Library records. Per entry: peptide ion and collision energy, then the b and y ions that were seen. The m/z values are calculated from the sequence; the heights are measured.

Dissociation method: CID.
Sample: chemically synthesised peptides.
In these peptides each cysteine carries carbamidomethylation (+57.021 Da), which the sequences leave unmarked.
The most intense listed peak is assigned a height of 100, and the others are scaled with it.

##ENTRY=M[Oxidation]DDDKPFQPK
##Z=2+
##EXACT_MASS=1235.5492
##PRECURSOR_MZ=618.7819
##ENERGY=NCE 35
m/z (Th), Relative, ion
244.166, 69, y2
263.070, 21, b2
308.676, 1, y5^2+
311.113, 1, b5^2+
359.639, 2, b6^2+
372.224, 8, y3
378.097, 24, b3
430.237, 22, y7^2+
487.751, 48, y8^2+
493.124, 72, b4
497.203, 3, b8^2+
519.293, 7, y4
545.264, 8, y9^2+
545.729, 8, b9^2+
718.271, 2, b6
744.440, 76, y6
859.467, 44, y7
865.340, 12, b7
974.494, 21, y8
993.398, 100, b8
1089.521, 6, y9
1090.451, 1, b9

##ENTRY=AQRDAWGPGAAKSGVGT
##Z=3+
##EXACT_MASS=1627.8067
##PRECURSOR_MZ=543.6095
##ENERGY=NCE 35
m/z (Th), Relative, ion
177.087, 2, y2
200.103, 1, b2
276.155, 1, y3
310.174, 1, y7^2+
333.177, 1, y4
345.693, 1, y8^2+
356.204, 2, b3
364.677, 5, b6^2+
374.203, 1, y9^2+
393.188, 13, b7^2+
420.209, 4, y5
422.730, 100, y10^2+
451.241, 31, y11^2+
470.225, 14, b9^2+
471.231, 3, b4
505.744, 25, b10^2+
541.262, 1, b11^2+
542.268, 1, b5
548.304, 2, y6
579.799, 1, y13^2+
605.310, 5, b12^2+
619.341, 28, y7
637.312, 1, y14^2+
648.826, 2, b13^2+
677.337, 3, b14^2+
690.378, 10, y8
715.363, 7, y15^2+
726.871, 32, b15^2+
728.347, 37, b6
747.400, 12, y9
755.381, 17, b16^2+
785.369, 52, b7
844.452, 9, y10
882.422, 1, b8
901.474, 3, y11
939.443, 1, b9
1010.480, 1, b10
1081.517, 2, b11
1087.553, 1, y12

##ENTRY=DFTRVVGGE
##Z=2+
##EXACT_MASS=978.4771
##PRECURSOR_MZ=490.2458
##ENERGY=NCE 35
m/z (Th), Relative, ion
148.060, 10, y1
205.082, 11, y2
260.629, 1, b4^2+
262.103, 39, y3
263.103, 12, b2
308.674, 1, y6^2+
310.164, 1, b5^2+
359.698, 1, b6^2+
361.172, 15, y4
364.150, 3, b3
388.208, 1, b7^2+
416.719, 2, b8^2+
432.732, 2, y8^2+
460.240, 5, y5
520.251, 5, b4
616.341, 6, y6
619.320, 18, b5
717.389, 32, y7
718.388, 100, b6
775.410, 23, b7
832.431, 11, b8
864.457, 1, y8

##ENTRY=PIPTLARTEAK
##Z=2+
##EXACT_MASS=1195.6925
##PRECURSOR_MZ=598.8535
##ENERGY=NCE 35
m/z (Th), Relative, ion
211.144, 3, b2
218.150, 4, y2
308.197, 1, b3
338.193, 1, y6^2+
347.193, 1, y3
375.237, 1, b7^2+
394.735, 1, y7^2+
409.245, 1, b4
445.259, 1, y8^2+
448.240, 1, y4
490.282, 1, b9^2+
493.785, 100, y9^2+
522.329, 1, b5
525.801, 1, b10^2+
550.327, 3, y10^2+
593.366, 1, b6
604.341, 1, y5
675.378, 3, y6
749.467, 1, b7
788.462, 2, y7
850.515, 1, b8
889.510, 1, y8
979.557, 7, b9
986.563, 25, y9
1050.594, 2, b10
1099.647, 1, y10

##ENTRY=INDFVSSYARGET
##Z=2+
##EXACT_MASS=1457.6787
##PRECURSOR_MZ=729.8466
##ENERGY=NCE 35
m/z (Th), Relative, ion
228.134, 3, b2
249.108, 1, y2
306.130, 1, y3
343.161, 11, b3
392.185, 1, y7^2+
462.231, 20, y4
485.235, 1, y9^2+
490.230, 8, b4
533.268, 21, y5
558.770, 1, y10^2+
577.285, 6, b10^2+
589.298, 25, b5
605.796, 3, b11^2+
616.283, 1, y11^2+
670.318, 88, b12^2+
673.305, 2, y12^2+
676.330, 5, b6
696.331, 15, y6
763.362, 2, b7
783.363, 23, y7
870.395, 100, y8
926.425, 7, b8
969.464, 30, y9
997.463, 5, b9
1116.532, 9, y10
1153.564, 16, b10
1210.585, 3, b11
1231.559, 12, y11
1339.628, 2, b12
1345.602, 2, y12

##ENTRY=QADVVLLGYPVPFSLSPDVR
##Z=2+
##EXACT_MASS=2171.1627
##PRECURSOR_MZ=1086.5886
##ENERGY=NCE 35
m/z (Th), Relative, ion
315.130, 1, b3
389.214, 1, y3
414.198, 1, b4
486.267, 7, y4
513.267, 3, b5
573.299, 10, y5
607.332, 1, y11^2+
626.351, 4, b6
686.383, 3, y6
717.375, 1, y13^2+
739.435, 10, b7
773.415, 8, y7
796.456, 8, b8
830.459, 1, y15^2+
879.993, 1, y16^2+
920.484, 1, y8
929.527, 1, y17^2+
959.520, 32, b9
987.041, 1, y18^2+
1017.536, 40, y9
1022.559, 1, y19^2+
1056.572, 2, b10
1116.605, 2, y10
1155.641, 10, b11
1213.658, 100, y11
1252.694, 1, b12
1376.721, 21, y12
1399.762, 3, b13
1433.742, 55, y13
1486.794, 1, b14
1546.826, 10, y14
1599.878, 4, b15
1659.911, 6, y15
1686.910, 3, b16
1758.979, 2, y16
1783.963, 1, b17
1858.047, 1, y17
1898.990, 1, b18
1973.074, 1, y18
1998.058, 1, b19

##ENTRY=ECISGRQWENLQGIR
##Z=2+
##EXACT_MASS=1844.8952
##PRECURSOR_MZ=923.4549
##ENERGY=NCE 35
m/z (Th), Relative, ion
288.203, 1, y2
290.081, 1, b2
345.224, 5, y3
403.165, 2, b3
415.230, 1, y7^2+
416.193, 1, b7^2+
473.283, 5, y4
490.197, 1, b4
508.270, 1, y8^2+
509.232, 1, b8^2+
547.218, 1, b5
572.299, 2, y9^2+
586.367, 7, y5
650.349, 4, y10^2+
678.860, 2, y11^2+
687.317, 2, b11^2+
700.410, 35, y6
703.319, 10, b6
722.376, 4, y12^2+
751.346, 1, b12^2+
778.918, 4, y13^2+
779.857, 4, b13^2+
829.453, 8, y7
831.378, 4, b7
836.399, 7, b14^2+
858.934, 100, y14^2+
1015.532, 14, y8
1017.457, 7, b8
1143.591, 19, y9
1146.500, 28, b9
1260.543, 5, b10
1356.713, 2, y11
1373.627, 7, b11
1443.745, 1, y12
1501.685, 8, b12
1556.829, 1, y13
1558.707, 3, b13
1671.791, 11, b14

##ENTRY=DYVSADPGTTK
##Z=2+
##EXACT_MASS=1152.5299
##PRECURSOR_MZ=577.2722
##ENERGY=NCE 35
m/z (Th), Relative, ion
248.160, 1, y2
252.145, 2, y5^2+
279.098, 45, b2
349.208, 1, y3
378.166, 43, b3
388.693, 1, y8^2+
406.230, 1, y4
438.227, 12, y9^2+
465.198, 11, b4
503.282, 19, y5
519.759, 10, y10^2+
536.235, 9, b5
618.309, 22, y6
651.262, 11, b6
689.346, 16, y7
748.315, 1, b7
776.378, 100, y8
805.336, 1, b8
875.447, 42, y9
906.384, 1, b9
1007.432, 1, b10

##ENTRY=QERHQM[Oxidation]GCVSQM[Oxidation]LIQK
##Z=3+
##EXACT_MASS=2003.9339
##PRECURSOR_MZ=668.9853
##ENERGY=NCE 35
m/z (Th), Relative, ion
251.173, 1, y4^2+
258.108, 17, b2
275.171, 17, y2
276.138, 3, b4^2+
324.691, 1, y5^2+
340.167, 5, b5^2+
388.255, 19, y3
388.720, 19, y6^2+
413.685, 5, b6^2+
414.210, 8, b3
432.236, 7, y7^2+
442.196, 8, b7^2+
481.771, 9, y8^2+
501.340, 15, y4
522.211, 25, b8^2+
551.268, 20, b4
561.786, 7, y9^2+
571.745, 40, b9^2+
590.297, 4, y10^2+
615.261, 18, b10^2+
679.290, 11, b11^2+
679.327, 11, b5
727.844, 22, y12^2+
752.808, 17, b12^2+
776.433, 24, y6
796.373, 8, y13^2+
809.350, 34, b13^2+
826.362, 6, b6
863.466, 100, y7
865.892, 50, b14^2+
874.424, 29, y14^2+
929.922, 46, b15^2+
938.945, 3, y15^2+
962.534, 34, y8
1043.415, 2, b8
1122.565, 6, y9
1142.483, 2, b9
1179.586, 19, y10
1229.515, 1, b10
1326.621, 3, y11
1357.574, 1, b11
1504.609, 1, b12

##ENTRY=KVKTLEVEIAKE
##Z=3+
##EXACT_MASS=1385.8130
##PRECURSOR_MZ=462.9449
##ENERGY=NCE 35
m/z (Th), Relative, ion
148.060, 21, y1
228.171, 5, b2
229.160, 13, b4^2+
230.642, 5, y4^2+
276.155, 29, y2
285.702, 6, b5^2+
295.163, 4, y5^2+
344.697, 21, y6^2+
347.193, 32, y3
350.224, 9, b6^2+
356.266, 4, b3
399.758, 29, b7^2+
409.219, 3, y7^2+
457.313, 100, b4
460.277, 5, y4
516.285, 2, y9^2+
520.821, 12, b9^2+
556.340, 15, b10^2+
570.397, 9, b5
580.332, 10, y10^2+
589.319, 70, y5
620.387, 81, b11^2+
629.866, 34, y11^2+
688.388, 30, y6
699.440, 19, b6
798.508, 12, b7
817.430, 6, y7
927.551, 2, b8
930.514, 1, y8
1031.562, 3, y9
1040.635, 2, b9
1111.672, 7, b10

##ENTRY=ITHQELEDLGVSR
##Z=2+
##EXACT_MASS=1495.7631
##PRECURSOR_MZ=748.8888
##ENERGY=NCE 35
m/z (Th), Relative, ion
215.139, 1, b2
262.151, 3, y2
352.198, 5, b3
361.219, 1, y3
388.201, 1, y7^2+
418.241, 8, y4
426.217, 1, b7^2+
444.743, 1, y8^2+
480.257, 7, b4
509.264, 1, y9^2+
531.325, 28, y5
540.272, 1, b9^2+
568.783, 1, b10^2+
573.293, 2, y10^2+
609.299, 10, b5
618.317, 1, b11^2+
641.823, 100, y11^2+
646.352, 10, y6
661.833, 1, b12^2+
692.347, 11, y12^2+
722.383, 11, b6
775.394, 14, y7
851.426, 7, b7
888.479, 19, y8
966.453, 18, b8
1017.521, 27, y9
1079.537, 8, b9
1136.558, 3, b10
1145.580, 20, y10
1235.627, 6, b11
1282.639, 3, y11
1322.659, 1, b12
1383.686, 1, y12

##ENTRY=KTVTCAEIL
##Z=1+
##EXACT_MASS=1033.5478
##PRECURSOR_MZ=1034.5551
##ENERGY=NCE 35
m/z (Th), Relative, ion
329.218, 1, b3
374.229, 1, y3
430.266, 1, b4
445.266, 1, y4
590.297, 4, b5
605.296, 1, y5
661.334, 7, b6
706.344, 1, y6
790.376, 27, b7
805.412, 1, y7
903.460, 100, b8
906.460, 1, y8